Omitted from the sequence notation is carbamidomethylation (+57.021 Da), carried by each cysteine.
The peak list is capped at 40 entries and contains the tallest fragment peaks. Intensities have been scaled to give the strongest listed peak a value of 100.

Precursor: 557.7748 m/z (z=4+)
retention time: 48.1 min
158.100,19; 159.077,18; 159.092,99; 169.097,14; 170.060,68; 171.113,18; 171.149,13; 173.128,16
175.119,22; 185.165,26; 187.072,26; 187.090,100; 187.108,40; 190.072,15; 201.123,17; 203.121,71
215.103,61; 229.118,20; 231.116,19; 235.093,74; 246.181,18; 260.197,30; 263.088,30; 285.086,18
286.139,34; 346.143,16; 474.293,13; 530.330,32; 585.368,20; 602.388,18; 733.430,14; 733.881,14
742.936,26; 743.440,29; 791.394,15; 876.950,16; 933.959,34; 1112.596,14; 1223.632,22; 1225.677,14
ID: MMVDAVDDKFDDIMKEVVK
Match confidence: 0.99
Chemical formula: C96H158N22O32S3; Explained intensity: 27%; Bonds covered: 10 of 18; Stretches of unproven order: D4-V6, D8-K9, F10-I13, V18-K19
Peak assignments: y2 246.181 | y3++ 173.128 | y4 474.293 | y5 602.388 | y6 733.430 | y10 1223.632 | y12++ 733.881 | y13++ 791.394 | y16++ 933.959 | b2 263.088 | a2 235.093 | int(VDA) 286.139 | int(MVD) 346.143

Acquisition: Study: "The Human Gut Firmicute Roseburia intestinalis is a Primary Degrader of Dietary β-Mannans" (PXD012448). Sample species: Roseburia intestinalis L1-82. The study asks how the gut Firmicute Roseburia intestinalis degrades dietary β-mannans. Cultures grown on YCFA with glucose or acetylated galactoglucomannan (AcGGM) as sole carbon source were compared by label-free proteomics of gel-fractionated proteins. The peptides result from digestion with trypsin. Acquired on Q Exactive with HCD.